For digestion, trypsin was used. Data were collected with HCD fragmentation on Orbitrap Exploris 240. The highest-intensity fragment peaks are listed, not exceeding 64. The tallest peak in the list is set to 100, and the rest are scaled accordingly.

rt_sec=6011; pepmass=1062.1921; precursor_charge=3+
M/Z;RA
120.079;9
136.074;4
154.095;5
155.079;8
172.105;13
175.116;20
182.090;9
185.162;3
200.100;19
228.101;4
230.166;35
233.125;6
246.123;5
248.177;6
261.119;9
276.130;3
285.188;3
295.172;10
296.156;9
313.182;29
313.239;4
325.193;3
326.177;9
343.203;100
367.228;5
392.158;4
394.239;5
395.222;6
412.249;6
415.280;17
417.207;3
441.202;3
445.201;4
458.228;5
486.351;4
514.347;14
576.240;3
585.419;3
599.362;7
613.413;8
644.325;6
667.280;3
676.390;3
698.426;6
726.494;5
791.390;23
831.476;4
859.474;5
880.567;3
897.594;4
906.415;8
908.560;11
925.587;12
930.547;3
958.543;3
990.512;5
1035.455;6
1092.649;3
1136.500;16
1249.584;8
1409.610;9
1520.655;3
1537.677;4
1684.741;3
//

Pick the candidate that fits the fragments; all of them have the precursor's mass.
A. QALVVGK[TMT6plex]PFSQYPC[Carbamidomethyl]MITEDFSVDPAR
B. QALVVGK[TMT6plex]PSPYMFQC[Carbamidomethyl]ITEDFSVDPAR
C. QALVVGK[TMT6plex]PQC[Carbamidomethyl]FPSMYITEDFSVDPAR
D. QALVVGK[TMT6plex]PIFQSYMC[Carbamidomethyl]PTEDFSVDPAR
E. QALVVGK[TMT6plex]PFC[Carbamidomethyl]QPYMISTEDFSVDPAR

Result: B, QALVVGK[TMT6plex]PSPYMFQC[Carbamidomethyl]ITEDFSVDPAR.

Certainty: 0.99
Ions assigned: immonium F at 120.079, immonium Y at 136.074, y3++ at 172.105, y1 at 175.116, b2-H2O at 182.090, b2 at 200.100, whole tag at 230.166, internal PY-CO at 233.125, internal PY at 261.119, internal FQ at 276.130, a3 at 285.188, b3-H2O at 295.172, b3-NH3 at 296.156, b3 at 313.182, y3-H2O at 325.193, y3-NH3 at 326.177, y3 at 343.203, internal PYM at 392.158, b4-H2O at 394.239, b4-NH3 at 395.222, b4 at 412.249, internal GK[TMT6plex] at 415.280, y4-NH3 at 441.202, y8-NH3++ at 445.201, y4 at 458.228, internal VGK[TMT6plex] at 514.347, internal PSPYM at 576.240, internal GK[TMT6plex]PS at 599.362, internal VVGK[TMT6plex] at 613.413, y6 at 644.325, internal PYMFQ at 667.280, b11-H2O++ at 676.390, y7 at 791.390, a7 at 897.594, y8 at 906.415, b7-NH3 at 908.560, b7 at 925.587, y9 at 1035.455, b9-NH3 at 1092.649, y10 at 1136.500, y11 at 1249.584, y12 at 1409.610, y13-NH3 at 1520.655, y13 at 1537.677, y14 at 1684.741